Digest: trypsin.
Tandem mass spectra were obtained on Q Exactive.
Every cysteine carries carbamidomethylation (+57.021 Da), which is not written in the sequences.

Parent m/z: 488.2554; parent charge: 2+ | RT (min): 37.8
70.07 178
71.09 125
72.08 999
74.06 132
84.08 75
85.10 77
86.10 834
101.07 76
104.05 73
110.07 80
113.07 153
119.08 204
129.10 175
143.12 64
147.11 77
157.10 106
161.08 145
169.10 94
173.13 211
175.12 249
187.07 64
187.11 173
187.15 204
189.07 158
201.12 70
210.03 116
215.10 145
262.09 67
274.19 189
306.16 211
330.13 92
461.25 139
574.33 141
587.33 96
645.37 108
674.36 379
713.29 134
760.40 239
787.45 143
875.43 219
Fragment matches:
y1 +R 175.12
y2 +V 274.19
y5 +QQG 587.33
y6 +S 674.36
y7 +I 787.45
b2 +GM 189.07
a2 161.08
internal GV-CO 129.10
internal GV 157.10
internal IS-CO 173.13
internal IS 201.12
immonium V 72.08
immonium L/I 86.10
immonium Q 101.07
immonium M 104.05
Top candidate: GMISQQGVR
Probability correct: 99%
Modifications: none | Precursor error: -0.5 ppm | Share of listed intensity explained: 54% | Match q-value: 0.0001
Likely interfering peptide: VDDALNATR, 2+, precursor 487.75. Ions: b2 215.10, b3 330.13, y4 461.25, y5 574.33, y6 645.37, y7 760.40, y8 875.43